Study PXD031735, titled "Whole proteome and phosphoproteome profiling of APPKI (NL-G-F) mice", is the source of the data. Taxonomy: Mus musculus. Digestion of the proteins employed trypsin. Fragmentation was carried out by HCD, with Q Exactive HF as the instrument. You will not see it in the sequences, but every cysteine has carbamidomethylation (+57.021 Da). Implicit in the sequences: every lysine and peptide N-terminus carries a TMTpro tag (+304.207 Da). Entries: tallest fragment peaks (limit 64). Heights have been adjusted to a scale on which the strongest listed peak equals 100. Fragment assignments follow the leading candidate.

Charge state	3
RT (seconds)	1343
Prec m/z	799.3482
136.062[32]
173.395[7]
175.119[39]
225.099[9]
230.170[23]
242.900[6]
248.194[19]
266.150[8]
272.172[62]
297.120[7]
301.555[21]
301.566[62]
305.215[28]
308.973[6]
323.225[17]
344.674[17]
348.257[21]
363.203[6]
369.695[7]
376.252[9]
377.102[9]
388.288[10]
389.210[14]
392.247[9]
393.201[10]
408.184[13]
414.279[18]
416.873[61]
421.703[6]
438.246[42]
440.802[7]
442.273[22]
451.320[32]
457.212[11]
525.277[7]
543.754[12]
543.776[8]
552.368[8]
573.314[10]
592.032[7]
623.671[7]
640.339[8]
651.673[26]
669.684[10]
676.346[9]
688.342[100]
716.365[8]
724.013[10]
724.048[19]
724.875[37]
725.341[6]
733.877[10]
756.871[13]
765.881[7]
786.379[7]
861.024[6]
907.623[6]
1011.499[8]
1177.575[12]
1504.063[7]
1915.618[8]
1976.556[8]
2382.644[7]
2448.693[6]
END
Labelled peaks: 175.119 -> y1, 266.150 -> internal-PPA, 272.172 -> y2, 305.215 -> tag ion, 344.674 -> b3^2+, 363.203 -> internal-PPPA, 393.201 -> b4^2+, 414.279 -> a1, 438.246 -> y4-H3PO4, 442.273 -> b1, 573.314 -> b2, 688.342 -> b3
Best candidate: HMDPPPAPM[Oxidation]QDRS[Phospho]PS[Phospho]PR (prob. 90%)
Calculated mass: 2395.0176 Da; Precursor mass error: +2.2 ppm; Matched intensity: 34%; Cleavages seen: 6 of 16; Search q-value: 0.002; Protein's organism: Mus musculus; Measured neutral mass: 2395.023 Da